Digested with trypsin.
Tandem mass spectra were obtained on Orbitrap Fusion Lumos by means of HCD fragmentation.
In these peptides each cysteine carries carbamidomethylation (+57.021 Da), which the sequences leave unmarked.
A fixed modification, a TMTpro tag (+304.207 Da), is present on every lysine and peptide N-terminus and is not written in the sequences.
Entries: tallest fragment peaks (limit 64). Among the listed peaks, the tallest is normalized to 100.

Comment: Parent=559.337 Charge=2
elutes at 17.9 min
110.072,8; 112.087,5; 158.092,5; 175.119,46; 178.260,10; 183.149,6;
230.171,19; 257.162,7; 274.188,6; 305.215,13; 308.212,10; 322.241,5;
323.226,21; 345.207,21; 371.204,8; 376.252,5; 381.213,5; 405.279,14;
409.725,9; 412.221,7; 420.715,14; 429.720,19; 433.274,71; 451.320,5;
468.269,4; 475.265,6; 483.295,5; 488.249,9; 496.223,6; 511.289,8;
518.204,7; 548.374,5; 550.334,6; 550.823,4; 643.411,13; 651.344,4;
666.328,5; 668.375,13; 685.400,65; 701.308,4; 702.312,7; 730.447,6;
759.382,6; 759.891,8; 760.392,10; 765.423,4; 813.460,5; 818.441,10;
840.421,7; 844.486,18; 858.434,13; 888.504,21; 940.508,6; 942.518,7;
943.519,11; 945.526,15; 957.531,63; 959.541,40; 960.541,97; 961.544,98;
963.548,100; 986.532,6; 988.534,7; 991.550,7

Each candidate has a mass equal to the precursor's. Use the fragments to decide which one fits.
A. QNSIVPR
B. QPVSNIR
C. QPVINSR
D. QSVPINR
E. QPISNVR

QPISNVR, labeled E. Matched b and y ions stand at 3 for A, 3 for B, 3 for C, 3 for D and 8 for E.

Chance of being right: 99%
Peak identities: [(112.09, "R-NH3 immonium"), (158.09, "y1-NH3"), (175.12, "y1"), (257.16, "y2-NH3"), (274.19, "y2"), (305.22, "whole tag"), (371.20, "y3-NH3"), (405.28, "a1"), (412.22, "int. PISN"), (433.27, "b1"), (475.27, "y4"), (511.29, "int. PISNV"), (550.33, "parent-H2O++"), (550.82, "parent-NH3++"), (643.41, "b3"), (668.38, "y6-NH3"), (685.40, "y6"), (730.45, "b4"), (844.49, "b5")]